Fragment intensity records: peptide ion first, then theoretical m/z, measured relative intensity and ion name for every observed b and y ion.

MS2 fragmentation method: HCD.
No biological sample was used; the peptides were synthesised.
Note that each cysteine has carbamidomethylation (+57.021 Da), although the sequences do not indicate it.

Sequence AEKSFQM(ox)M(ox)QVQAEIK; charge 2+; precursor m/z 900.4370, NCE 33
147.113 Th / 749 "y1"
201.087 Th / 337 "b2"
260.197 Th / 999 "y2"
329.182 Th / 200 "b3"
389.239 Th / 287 "y3"
416.214 Th / 462 "b4"
460.277 Th / 649 "y4"
557.239 Th / 87 "b9^2"
563.282 Th / 250 "b5"
588.335 Th / 500 "y5"
606.773 Th / 125 "b10^2"
670.802 Th / 100 "b11^2"
687.404 Th / 262 "y6"
691.341 Th / 212 "b6"
706.321 Th / 125 "b12^2"
770.842 Th / 37 "b13^2"
800.397 Th / 275 "y13^2"
815.462 Th / 187 "y7"
838.376 Th / 100 "b7"
864.918 Th / 37 "y14^2"
962.498 Th / 137 "y8"
1109.533 Th / 212 "y9"
1113.470 Th / 75 "b9"
1212.539 Th / 187 "b10"
1237.592 Th / 100 "y10"
1340.597 Th / 75 "b11"
1384.660 Th / 100 "y11"
1411.634 Th / 25 "b12"
1471.692 Th / 137 "y12"
1540.677 Th / 87 "b13"

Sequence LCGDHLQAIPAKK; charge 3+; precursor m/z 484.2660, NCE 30
147.113 Th / 150 "y1"
222.152 Th / 50 "y4^2"
274.122 Th / 110 "b2"
275.208 Th / 100 "y2"
346.245 Th / 50 "y3"
412.690 Th / 60 "b7^2"
443.298 Th / 659 "y4"
448.208 Th / 70 "b8^2"
503.314 Th / 130 "y9^2"
556.382 Th / 50 "y5"
560.827 Th / 20 "y10^2"
583.229 Th / 140 "b5"
589.338 Th / 559 "y11^2"
627.419 Th / 130 "y6"
669.353 Th / 999 "y12^2"
696.313 Th / 30 "b6"
755.477 Th / 120 "y7"
824.372 Th / 30 "b7"
868.561 Th / 80 "y8"
895.409 Th / 430 "b8"
1008.493 Th / 60 "b9"

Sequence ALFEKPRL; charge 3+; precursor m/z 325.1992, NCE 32
185.128 Th / 60 "b2"
257.179 Th / 30 "y4^2"
288.203 Th / 80 "y2"
321.700 Th / 20 "y5^2"
385.256 Th / 999 "y3"
395.235 Th / 190 "y6^2"
451.777 Th / 10 "y7^2"
513.351 Th / 889 "y4"
642.393 Th / 829 "y5"
789.462 Th / 210 "y6"

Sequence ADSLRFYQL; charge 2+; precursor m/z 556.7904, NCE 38
132.102 Th / 802 "y1"
187.071 Th / 816 "b2"
260.160 Th / 127 "y2"
274.103 Th / 267 "b3"
543.289 Th / 999 "b5"
690.357 Th / 676 "b6"
726.393 Th / 310 "y5"
839.477 Th / 225 "y6"
853.420 Th / 830 "b7"
926.509 Th / 830 "y7"
981.479 Th / 394 "b8"
1041.536 Th / 253 "y8"

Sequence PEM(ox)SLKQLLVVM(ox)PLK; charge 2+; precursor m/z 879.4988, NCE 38
147.113 Th / 470 "y1"
227.103 Th / 480 "b2"
260.197 Th / 220 "y2"
357.250 Th / 999 "y3"
374.138 Th / 260 "b3"
461.170 Th / 150 "b4"
504.285 Th / 220 "y4"
574.254 Th / 150 "b5"
578.326 Th / 70 "b10^2"
603.353 Th / 80 "y5"
815.506 Th / 190 "y7"
830.408 Th / 80 "b7"
928.590 Th / 70 "y8"
943.492 Th / 70 "b8"
1056.576 Th / 80 "b9"
1155.644 Th / 60 "b10"

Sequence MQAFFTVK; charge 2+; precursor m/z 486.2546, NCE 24
147.113 Th / 50 "y1"
246.181 Th / 30 "y2"
260.106 Th / 420 "b2"
331.143 Th / 80 "b3"
347.229 Th / 50 "y3"
420.734 Th / 50 "y7^2"
494.297 Th / 70 "y4"
641.366 Th / 160 "y5"
712.403 Th / 999 "y6"
840.461 Th / 250 "y7"

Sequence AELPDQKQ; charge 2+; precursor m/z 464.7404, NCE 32
147.076 Th / 80 "y1"
201.087 Th / 999 "b2"
275.171 Th / 180 "y2"
308.158 Th / 360 "y5^2"
314.171 Th / 40 "b3"
364.701 Th / 60 "y6^2"
403.230 Th / 130 "y3"
518.257 Th / 120 "y4"
615.310 Th / 799 "y5"
728.394 Th / 170 "y6"

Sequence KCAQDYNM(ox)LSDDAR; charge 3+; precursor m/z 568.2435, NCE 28
175.119 Th / 20 "y1"
246.156 Th / 320 "y2"
289.133 Th / 20 "b2"
338.667 Th / 20 "y6^2"
360.170 Th / 30 "b3"
361.183 Th / 80 "y3"
383.663 Th / 10 "b6^2"
412.184 Th / 50 "y7^2"
440.685 Th / 90 "b7^2"
469.206 Th / 40 "y8^2"
476.210 Th / 160 "y4"
488.229 Th / 30 "b4"
514.202 Th / 410 "b8^2"
550.737 Th / 10 "y9^2"
563.242 Th / 999 "y5"
603.255 Th / 200 "b5"
676.326 Th / 440 "y6"
766.319 Th / 110 "b6"
823.361 Th / 100 "y7"
880.362 Th / 190 "b7"
937.404 Th / 50 "y8"
1027.397 Th / 110 "b8"

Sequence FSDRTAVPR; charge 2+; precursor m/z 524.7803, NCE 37
175.119 Th / 789 "y1"
235.108 Th / 130 "b2"
272.172 Th / 509 "y2"
350.135 Th / 40 "b3"
350.217 Th / 999 "y6^2"
371.240 Th / 140 "y3"
407.730 Th / 110 "y7^2"
442.277 Th / 330 "y4"
451.246 Th / 170 "y8^2"
506.236 Th / 190 "b4"
543.325 Th / 579 "y5"
607.283 Th / 60 "b5"
678.321 Th / 450 "b6"
777.389 Th / 829 "b7"
874.442 Th / 90 "b8"

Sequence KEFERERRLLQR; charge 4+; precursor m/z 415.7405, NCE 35
175.119 Th / 176 "y1"
281.187 Th / 71 "y6^3"
303.178 Th / 35 "y2"
343.227 Th / 71 "y5^2"
376.235 Th / 141 "y8^3"
419.250 Th / 24 "y9^3"
421.278 Th / 153 "y6^2"
453.261 Th / 12 "b10^3"
468.272 Th / 400 "y10^3"
485.799 Th / 24 "y7^2"
495.948 Th / 12 "b11^3"
511.287 Th / 999 "y11^3"
529.346 Th / 71 "y4"

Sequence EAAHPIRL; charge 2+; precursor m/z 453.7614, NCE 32
132.102 Th / 20 "y1"
201.087 Th / 80 "b2"
288.203 Th / 30 "y2"
318.203 Th / 160 "y5^2"
353.722 Th / 30 "y6^2"
388.214 Th / 130 "b7^2"
389.240 Th / 50 "y7^2"
401.287 Th / 30 "y3"
409.183 Th / 40 "b4"
498.340 Th / 999 "y4"
635.399 Th / 130 "y5"
706.436 Th / 90 "y6"
777.473 Th / 10 "y7"

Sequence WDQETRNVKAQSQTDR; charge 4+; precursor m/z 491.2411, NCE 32
175.119 Th / 574 "y1"
260.130 Th / 11 "y4^2"
290.146 Th / 115 "y2"
302.114 Th / 57 "b2"
303.646 Th / 23 "y5^2"
367.675 Th / 23 "y6^2"
391.194 Th / 368 "y3"
403.194 Th / 23 "y7^2"
434.901 Th / 23 "y11^3"
467.241 Th / 126 "y8^2"
468.583 Th / 230 "y12^3"
511.597 Th / 92 "y13^3"
515.241 Th / 34 "b8^2"
519.252 Th / 287 "y4"
554.284 Th / 379 "y14^3"
573.797 Th / 23 "y10^2"
592.626 Th / 999 "y15^3"
606.284 Th / 941 "y5"
651.847 Th / 23 "y11^2"
702.371 Th / 126 "y12^2"
734.343 Th / 356 "y6"
766.892 Th / 195 "y13^2"
805.380 Th / 574 "y7"
933.475 Th / 69 "y8"

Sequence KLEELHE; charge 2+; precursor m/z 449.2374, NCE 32
148.060 Th / 83 "y1"
242.186 Th / 55 "b2"
285.119 Th / 999 "y2"
371.229 Th / 28 "b3"
375.711 Th / 139 "b6^2"
398.203 Th / 250 "y3"
500.271 Th / 55 "b4"
527.246 Th / 139 "y4"
613.356 Th / 222 "b5"
656.289 Th / 444 "y5"
750.414 Th / 55 "b6"
769.373 Th / 582 "y6"